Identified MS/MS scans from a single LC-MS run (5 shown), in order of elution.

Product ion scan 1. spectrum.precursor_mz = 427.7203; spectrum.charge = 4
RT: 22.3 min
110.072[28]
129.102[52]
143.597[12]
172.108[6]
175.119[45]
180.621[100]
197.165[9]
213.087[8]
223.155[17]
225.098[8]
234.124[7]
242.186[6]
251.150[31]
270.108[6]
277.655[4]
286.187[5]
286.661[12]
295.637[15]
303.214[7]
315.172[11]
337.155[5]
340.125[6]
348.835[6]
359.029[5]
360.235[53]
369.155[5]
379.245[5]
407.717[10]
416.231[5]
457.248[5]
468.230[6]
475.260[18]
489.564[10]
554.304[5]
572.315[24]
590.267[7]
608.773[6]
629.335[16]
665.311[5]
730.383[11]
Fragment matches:
175.119	y(1) +R
303.214	y(2) +K
360.235	y(3) +G
180.621	y(3)++
475.260	y(4) +D
572.315	y(5) +P
286.661	y(5)++
629.335	y(6) +G
315.172	y(6)++
730.383	y(7) +T
608.773	y(11)++
665.311	y(12)++ +I
489.564	y(13)+++ +H
242.186	b(2) +KL
379.245	b(3) +H
416.231	b(7)++
286.187	y(2)-NH3
143.597	y(2)-NH3++
172.108	y(3)-NH3++
457.248	y(4)-H2O
554.304	y(5)-H2O
277.655	y(5)-H2O++
407.717	b(7)-NH3++
213.087	internal-PD
223.155	internal-LH-CO
225.098	internal-SH
251.150	internal-LH
270.108	internal-GPD
340.125	internal-SHD
110.072	Imm-H
Leading candidate: KLHISHDM[Oxidation]TGPDGKR, 99%
Monoisotopic mass: 1706.8522 Da
Cleavages seen: 11 of 14
From protein: Homeobox protein Hox-B5 (HOXB5, P09067)
Neutral mass: 1706.852 Da

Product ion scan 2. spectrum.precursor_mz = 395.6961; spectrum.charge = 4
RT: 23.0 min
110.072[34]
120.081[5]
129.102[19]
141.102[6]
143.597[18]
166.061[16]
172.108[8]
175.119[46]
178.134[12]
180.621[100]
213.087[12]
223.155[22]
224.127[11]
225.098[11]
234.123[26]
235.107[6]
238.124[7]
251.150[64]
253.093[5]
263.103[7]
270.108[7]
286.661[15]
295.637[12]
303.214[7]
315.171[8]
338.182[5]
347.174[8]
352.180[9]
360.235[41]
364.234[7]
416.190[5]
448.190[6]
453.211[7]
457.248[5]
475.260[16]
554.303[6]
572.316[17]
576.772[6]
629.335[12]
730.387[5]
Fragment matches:
175.119	y(1) +R
303.214	y(2) +K
360.235	y(3) +G
180.621	y(3)++
475.260	y(4) +D
572.316	y(5) +P
286.661	y(5)++
629.335	y(6) +G
315.171	y(6)++
730.387	y(7) +T
251.150	b(2) +LH
364.234	b(3) +I
352.180	b(6)++ +SHD
143.597	y(2)-NH3++
172.108	y(3)-NH3++
457.248	y(4)-H2O
554.303	y(5)-H2O
223.155	a(2)
213.087	internal-PD
225.098	internal-SH
253.093	internal-HD
270.108	internal-GPD
338.182	internal-HIS
453.211	internal-ISHD
110.072	Imm-H
Leading candidate: LHISHDM[Oxidation]TGPDGKR, 99%
Monoisotopic mass: 1578.7573 Da
Cleavages seen: 10 of 13
From protein: Homeobox protein Hox-B5 (HOXB5, P09067)
Neutral mass: 1578.755 Da

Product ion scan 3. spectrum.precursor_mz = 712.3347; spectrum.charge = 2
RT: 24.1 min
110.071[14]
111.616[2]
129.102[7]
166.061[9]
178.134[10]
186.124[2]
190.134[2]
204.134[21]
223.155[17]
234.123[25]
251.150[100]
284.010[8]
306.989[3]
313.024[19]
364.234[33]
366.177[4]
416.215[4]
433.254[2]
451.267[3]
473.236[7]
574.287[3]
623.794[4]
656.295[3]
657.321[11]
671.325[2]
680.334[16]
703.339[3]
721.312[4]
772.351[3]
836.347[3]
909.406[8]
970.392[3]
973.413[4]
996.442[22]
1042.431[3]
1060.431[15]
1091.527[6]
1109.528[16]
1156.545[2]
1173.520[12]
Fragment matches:
204.134	y(2) +GK
416.215	y(4) +PD
473.236	y(5) +G
574.287	y(6) +T
721.312	y(7) +M[Oxidation]
836.347	y(8) +D
973.413	y(9) +H
1060.431	y(10) +S
1173.520	y(11) +I
251.150	b(2) +LH
364.234	b(3) +I
451.267	b(4) +S
129.102	y(1)-H2O
186.124	y(2)-H2O
657.321	y(7)-CH4SO
772.351	y(8)-CH4SO
909.406	y(9)-CH4SO
996.442	y(10)-CH4SO
1042.431	y(10)-H2O
1109.528	y(11)-CH4SO
433.254	b(4)-H2O
1156.545	b(11)-CH4SO
223.155	a(2)
680.334	precursor-CH4SO++
110.071	Imm-H
Leading candidate: LHISHDM[Oxidation]TGPDGK, 99%
Monoisotopic mass: 1422.6562 Da
Cleavages seen: 9 of 12
From protein: Homeobox protein Hox-B5 (HOXB5, P09067)
Neutral mass: 1422.655 Da

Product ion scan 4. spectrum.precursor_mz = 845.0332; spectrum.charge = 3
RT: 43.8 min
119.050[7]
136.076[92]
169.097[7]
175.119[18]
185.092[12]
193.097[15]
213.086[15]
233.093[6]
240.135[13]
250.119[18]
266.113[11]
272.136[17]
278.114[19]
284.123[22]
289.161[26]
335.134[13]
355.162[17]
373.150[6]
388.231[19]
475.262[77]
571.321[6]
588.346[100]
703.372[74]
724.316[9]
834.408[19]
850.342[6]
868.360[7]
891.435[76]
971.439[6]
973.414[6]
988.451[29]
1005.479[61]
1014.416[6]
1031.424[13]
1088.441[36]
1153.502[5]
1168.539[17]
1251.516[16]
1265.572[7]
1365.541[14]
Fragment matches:
175.119	y(1) +R
289.161	y(2) +N
388.231	y(3) +V
475.262	y(4) +S
588.346	y(5) +L
703.372	y(6) +D
834.408	y(7) +M
891.435	y(8) +G
1005.479	y(9) +N
1168.539	y(10) +Y
213.086	b(2) +DP
284.123	b(3) +A
355.162	b(4) +A
724.316	b(7) +MHT
868.360	b(9) +GS
1031.424	b(10) +Y
1088.441	b(11) +G
1251.516	b(12) +Y
1365.541	b(13) +N
850.342	b(16)++ +YNG
272.136	y(2)-NH3
571.321	y(5)-NH3
988.451	y(9)-NH3
1265.572	y(11)-NH3
266.113	b(3)-H2O
185.092	a(2)
169.097	internal-PA
240.135	internal-PAA
250.119	internal-YN-CO
278.114	internal-YN
335.134	internal-GYN
136.076	Imm-Y
Leading candidate: DPAAMHTGSYGYNYNGMDLSVNR, 99%
Monoisotopic mass: 2532.0798 Da
Cleavages seen: 18 of 22
From protein: Homeobox protein Hox-B5 (HOXB5, P09067)
Neutral mass: 2532.078 Da

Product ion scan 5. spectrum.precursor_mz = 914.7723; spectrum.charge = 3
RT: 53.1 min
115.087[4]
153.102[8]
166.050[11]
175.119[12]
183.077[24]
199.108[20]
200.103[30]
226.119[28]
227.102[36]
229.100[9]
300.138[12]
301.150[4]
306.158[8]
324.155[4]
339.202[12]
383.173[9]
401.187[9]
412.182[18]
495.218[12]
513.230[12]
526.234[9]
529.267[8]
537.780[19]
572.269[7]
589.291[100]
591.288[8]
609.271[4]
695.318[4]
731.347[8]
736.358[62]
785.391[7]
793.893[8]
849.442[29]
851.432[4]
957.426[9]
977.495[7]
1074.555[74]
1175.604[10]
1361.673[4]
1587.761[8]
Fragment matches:
175.119	y(1) +R
306.158	y(2) +M
589.291	y(4) +PW
736.358	y(5) +F
849.442	y(6) +I
977.495	y(7) +Q
1074.555	y(8) +P
537.780	y(8)++
1175.604	y(9) +T
793.893	y(13)++
200.103	b(2) +AQ
572.269	y(4)-NH3
529.267	y(8)-NH3++
183.077	b(2)-NH3
199.108	internal-TP
226.119	internal-QP
227.102	internal-PE
229.100	internal-PM
300.138	internal-PMA
324.155	internal-PEP
339.202	internal-PQI
401.187	internal-PMAT
412.182	internal-PEGQ
513.230	internal-PEGQT
526.234	internal-PEPMA
Leading candidate: AQPEPMATSTAAPEGQTPQIFPWMR, 90%
Monoisotopic mass: 2741.2942 Da
Cleavages seen: 10 of 24
From protein: Homeobox protein Hox-B5 (HOXB5, P09067)
Neutral mass: 2741.295 Da

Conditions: The sample comes from Homo sapiens. The proteins had been digested by trypsin. The technique used to fragment the peptides was HCD.